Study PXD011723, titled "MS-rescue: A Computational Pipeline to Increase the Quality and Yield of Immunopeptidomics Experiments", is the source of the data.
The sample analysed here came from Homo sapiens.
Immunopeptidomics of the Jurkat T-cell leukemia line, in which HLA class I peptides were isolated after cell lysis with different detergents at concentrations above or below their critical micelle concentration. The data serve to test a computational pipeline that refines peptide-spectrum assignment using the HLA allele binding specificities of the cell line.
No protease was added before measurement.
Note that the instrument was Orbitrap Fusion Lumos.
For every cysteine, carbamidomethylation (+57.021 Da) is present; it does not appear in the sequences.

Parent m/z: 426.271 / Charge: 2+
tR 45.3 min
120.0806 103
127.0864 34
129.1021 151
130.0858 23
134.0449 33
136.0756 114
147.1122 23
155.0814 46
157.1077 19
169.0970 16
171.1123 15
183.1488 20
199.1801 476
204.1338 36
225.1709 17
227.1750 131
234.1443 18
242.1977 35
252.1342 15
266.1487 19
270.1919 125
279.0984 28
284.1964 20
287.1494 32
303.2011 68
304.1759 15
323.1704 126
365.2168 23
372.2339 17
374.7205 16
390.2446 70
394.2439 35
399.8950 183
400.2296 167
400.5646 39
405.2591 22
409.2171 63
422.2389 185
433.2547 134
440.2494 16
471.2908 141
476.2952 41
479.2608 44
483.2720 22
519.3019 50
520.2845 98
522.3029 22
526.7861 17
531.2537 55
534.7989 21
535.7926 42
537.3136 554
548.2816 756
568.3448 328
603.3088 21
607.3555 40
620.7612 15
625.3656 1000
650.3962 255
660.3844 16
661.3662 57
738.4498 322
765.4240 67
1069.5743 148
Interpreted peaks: [(147.1122, "y1"), (204.1338, "y2"), (303.2011, "y3"), (471.2908, "y5"), (568.3448, "y6"), (625.3656, "y7"), (738.4498, "y8"), (227.1750, "b2"), (284.1964, "b3"), (129.1021, "y1-18"), (130.0858, "y1-17"), (199.1801, "a2"), (252.1342, "int GPP"), (266.1487, "int PPA"), (323.1704, "int GPPA"), (365.2168, "int LGPP"), (422.2389, "int PPAVG")]
Candidates, best first:
* ILGPPAVGK [99%]
Modified residues: none
Formula: C40H70N10O10
Calculated mass: 850.5276 Da
Cleavages seen: 7 of 8
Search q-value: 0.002
Source protein: Adenylate kinase 7 (AK7, Q96M32)
Organism: Homo sapiens
Measured neutral mass: 850.527 Da
Residues whose order the peaks leave open: P5-A6